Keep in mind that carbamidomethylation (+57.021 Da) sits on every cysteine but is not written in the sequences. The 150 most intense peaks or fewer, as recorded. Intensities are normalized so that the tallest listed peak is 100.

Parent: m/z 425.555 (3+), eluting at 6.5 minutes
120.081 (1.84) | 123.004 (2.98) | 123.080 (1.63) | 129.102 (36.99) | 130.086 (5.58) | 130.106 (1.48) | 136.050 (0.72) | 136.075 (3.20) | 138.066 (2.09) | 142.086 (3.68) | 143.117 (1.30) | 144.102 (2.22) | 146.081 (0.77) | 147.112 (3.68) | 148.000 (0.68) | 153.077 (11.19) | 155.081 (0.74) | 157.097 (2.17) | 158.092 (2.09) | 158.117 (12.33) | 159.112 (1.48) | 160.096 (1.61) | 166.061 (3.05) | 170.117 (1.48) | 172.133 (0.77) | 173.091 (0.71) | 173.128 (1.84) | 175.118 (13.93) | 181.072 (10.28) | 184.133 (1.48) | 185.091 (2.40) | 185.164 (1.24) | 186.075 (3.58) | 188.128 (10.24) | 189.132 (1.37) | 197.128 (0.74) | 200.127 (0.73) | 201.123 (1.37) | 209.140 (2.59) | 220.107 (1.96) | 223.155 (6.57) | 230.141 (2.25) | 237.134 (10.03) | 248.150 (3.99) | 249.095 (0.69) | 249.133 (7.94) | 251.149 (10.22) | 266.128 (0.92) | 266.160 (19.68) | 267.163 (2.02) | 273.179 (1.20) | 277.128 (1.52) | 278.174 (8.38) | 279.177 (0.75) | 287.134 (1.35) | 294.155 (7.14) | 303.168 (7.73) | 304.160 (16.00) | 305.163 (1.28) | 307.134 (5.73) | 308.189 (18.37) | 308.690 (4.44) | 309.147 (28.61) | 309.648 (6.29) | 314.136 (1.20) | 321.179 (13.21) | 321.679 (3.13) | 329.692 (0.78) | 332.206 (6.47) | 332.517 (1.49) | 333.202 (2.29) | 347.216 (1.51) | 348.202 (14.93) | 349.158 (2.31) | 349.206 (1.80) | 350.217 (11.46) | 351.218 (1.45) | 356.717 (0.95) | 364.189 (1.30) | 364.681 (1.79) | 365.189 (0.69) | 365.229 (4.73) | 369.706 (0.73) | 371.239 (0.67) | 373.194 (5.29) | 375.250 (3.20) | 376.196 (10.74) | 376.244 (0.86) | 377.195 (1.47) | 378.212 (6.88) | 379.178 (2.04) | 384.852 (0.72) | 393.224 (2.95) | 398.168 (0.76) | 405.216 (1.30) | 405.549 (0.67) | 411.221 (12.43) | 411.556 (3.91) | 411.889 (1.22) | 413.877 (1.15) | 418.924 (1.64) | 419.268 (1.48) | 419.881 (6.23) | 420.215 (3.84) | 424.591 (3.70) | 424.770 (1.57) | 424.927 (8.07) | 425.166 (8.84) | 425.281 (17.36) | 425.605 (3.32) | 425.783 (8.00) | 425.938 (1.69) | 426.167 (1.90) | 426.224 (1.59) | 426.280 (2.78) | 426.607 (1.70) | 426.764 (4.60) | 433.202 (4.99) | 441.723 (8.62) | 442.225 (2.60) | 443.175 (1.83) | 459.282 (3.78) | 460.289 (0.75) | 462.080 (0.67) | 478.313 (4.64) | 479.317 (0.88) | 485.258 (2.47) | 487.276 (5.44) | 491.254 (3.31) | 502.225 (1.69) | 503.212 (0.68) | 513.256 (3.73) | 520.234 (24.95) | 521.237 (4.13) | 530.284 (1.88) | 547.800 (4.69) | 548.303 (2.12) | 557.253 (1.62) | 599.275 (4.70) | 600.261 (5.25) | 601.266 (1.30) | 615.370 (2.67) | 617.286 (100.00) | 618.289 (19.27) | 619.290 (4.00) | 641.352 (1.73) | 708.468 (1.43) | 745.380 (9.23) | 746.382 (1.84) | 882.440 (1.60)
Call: (+43.01)-HLVHKPSEER
Reliability: 0.99
Other possibilities: none in contention
Chemical formula: C54H87N19O17; Calculated monoisotopic mass: 1273.6527 Da; Matched intensity: 53%; Cleavages seen: 9 of 9; Species: Homo sapiens; Residues whose order the peaks leave open: none
Assigned peaks: a1 153.077, internal-PS-CO 157.097, y1-NH3 158.092, y1 175.118, b1 181.072, internal-PS 185.091, internal-VH-CO 209.140, internal-VH 237.134, a2 266.160, a2 isotope 267.163, y2-NH3 287.134, b2 294.155, y2 304.160, y2 isotope 305.163, y5++ 309.147, y5++ isotope 309.648, internal-PSE 314.136, b5-NH3++ 321.179, b5-NH3++ isotope 321.679, b5++ 329.692, internal-LVH 350.217, internal-LVH isotope 351.218, y6-H2O++ 364.189, y6-NH3++ 364.681, a3 365.229, b6-NH3++ 369.706, y6++ 373.194, b3 393.224, prec-NH3+++ 419.881, prec-NH3+++ isotope 420.215, y3 433.202, y7++ 441.723, internal-KPSE 442.225, internal-PSEE 443.175, internal-LVHK 478.313, internal-LVHK isotope 479.317, y8++ 491.254, y4-H2O 502.225, y4-NH3 503.212, y4 520.234, y4 isotope 521.237, b4 530.284, y9++ 547.800, y9++ isotope 548.303, y5-H2O 599.275, y5-NH3 600.261, y5-NH3 isotope 601.266, y5 617.286, y5 isotope 618.289, y5 2nd isotope 619.290, b5-NH3 641.352, y6 745.380, y6 isotope 746.382, y7 882.440

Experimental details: The sample material stems from Homo sapiens. Sample details: run type: fraction series; strain: HEK293; material: cells; dose: 1 mg peptide; fraction: 04. Proteins were cut into peptides with trypsin. Precursor fragmentation: HCD.